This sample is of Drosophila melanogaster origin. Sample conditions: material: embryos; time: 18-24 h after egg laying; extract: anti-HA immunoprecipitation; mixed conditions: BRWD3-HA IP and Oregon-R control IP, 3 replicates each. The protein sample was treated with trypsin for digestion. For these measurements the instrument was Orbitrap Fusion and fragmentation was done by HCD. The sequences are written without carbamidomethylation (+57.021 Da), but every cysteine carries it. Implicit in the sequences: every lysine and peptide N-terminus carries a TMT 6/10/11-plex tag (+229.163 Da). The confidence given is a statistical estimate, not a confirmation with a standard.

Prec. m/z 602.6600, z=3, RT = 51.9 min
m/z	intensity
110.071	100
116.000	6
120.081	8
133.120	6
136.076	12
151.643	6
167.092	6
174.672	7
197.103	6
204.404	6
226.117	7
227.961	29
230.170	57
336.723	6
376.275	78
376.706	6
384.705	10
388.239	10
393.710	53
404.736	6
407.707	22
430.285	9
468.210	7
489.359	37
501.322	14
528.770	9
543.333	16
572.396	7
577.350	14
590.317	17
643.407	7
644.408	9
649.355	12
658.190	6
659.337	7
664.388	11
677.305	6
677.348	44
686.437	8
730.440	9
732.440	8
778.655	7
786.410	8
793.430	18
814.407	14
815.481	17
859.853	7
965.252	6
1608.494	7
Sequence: TVCSHIENM(+15.99)IK
Reliability: 0.99
Calculated mass: 1804.9581 Da; Mass error: +0.0 ppm; Intensity explained: 56%; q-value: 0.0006; Source protein: Large ribosomal subunit protein uL6 (RpL9, P50882); Taxon: Drosophila melanogaster; Observed mass: 1804.958 Da
Assignments:
110.071	100	imm H
116.000	6	unknown
120.081	8	unknown
133.120	6	unknown
136.076	12	unknown
151.643	6	unknown
167.092	6	unknown
174.672	7	unknown
197.103	6	unknown
204.404	6	unknown
226.117	7	unknown
227.961	29	unknown
230.170	57	tag ion
336.723	6	unknown
376.275	78	y1
376.706	6	unknown
384.705	10	unknown
388.239	10	unknown
393.710	53	unknown
404.736	6	unknown
407.707	22	b5^2+
430.285	9	b2
468.210	7	unknown
489.359	37	y2
501.322	14	unknown
528.770	9	b7^2+
543.333	16	unknown
572.396	7	y3-CH4SO
577.350	14	unknown
590.317	17	b3
643.407	7	unknown
644.408	9	unknown
649.355	12	a4
658.190	6	unknown
659.337	7	b4-H2O
664.388	11	unknown
677.305	6	unknown
677.348	44	b4
686.437	8	y4-CH4SO
730.440	9	unknown
732.440	8	unknown
778.655	7	unknown
786.410	8	a5
793.430	18	unknown
814.407	14	b5
815.481	17	y5-CH4SO
859.853	7	unknown
965.252	6	unknown
1608.494	7	unknown